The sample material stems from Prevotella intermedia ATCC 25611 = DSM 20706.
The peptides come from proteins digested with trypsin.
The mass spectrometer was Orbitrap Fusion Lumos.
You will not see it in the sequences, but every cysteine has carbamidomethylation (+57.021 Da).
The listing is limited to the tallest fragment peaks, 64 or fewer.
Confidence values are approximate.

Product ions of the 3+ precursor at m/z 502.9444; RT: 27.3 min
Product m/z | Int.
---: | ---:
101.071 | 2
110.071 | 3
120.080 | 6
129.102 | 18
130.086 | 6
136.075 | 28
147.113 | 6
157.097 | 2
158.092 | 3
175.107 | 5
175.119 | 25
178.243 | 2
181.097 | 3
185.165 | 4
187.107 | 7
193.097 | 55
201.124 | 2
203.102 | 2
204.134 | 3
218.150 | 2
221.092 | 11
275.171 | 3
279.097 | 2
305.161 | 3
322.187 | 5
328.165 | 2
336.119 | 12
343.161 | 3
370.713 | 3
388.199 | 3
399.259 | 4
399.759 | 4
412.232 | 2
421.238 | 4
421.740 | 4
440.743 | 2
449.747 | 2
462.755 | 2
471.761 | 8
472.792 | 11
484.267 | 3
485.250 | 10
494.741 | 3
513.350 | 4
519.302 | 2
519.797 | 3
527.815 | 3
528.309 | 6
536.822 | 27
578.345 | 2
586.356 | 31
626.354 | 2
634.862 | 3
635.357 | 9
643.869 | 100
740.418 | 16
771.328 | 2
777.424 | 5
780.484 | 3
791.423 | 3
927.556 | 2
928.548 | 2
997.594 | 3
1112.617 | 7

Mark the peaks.
* 175.119 = y1 +R
* 513.350 = y4 +PLK
* 399.259 = y7 2+ +GAR
* 472.792 = y8 2+ +F
* 536.822 = y9 2+ +Q
* 586.356 = y10 2+ +V
* 643.869 = y11 2+ +D
* 221.092 = b2 +GY
* 336.119 = b3 +D
* 158.092 = y1-NH3
* 780.484 = y7-NH3
* 927.556 = y8-NH3
* 528.309 = y9-NH3 2+
* 634.862 = y11-H2O 2+
* 635.357 = y11-NH3 2+
* 193.097 = a2
* 279.097 = internal YD
* 343.161 = internal DVQ
* 101.071 = Q immonium
* 120.080 = F immonium
* 136.075 = Y immonium
* 399.759 = y7 2+ 13C

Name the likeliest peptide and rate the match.
#1 GYDVQFGARPLKR [99%]

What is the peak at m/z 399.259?
Ion: y7 2+. m/z: 399.259. Corresponds to the last 7 residues (GARPLKR), charge 2+.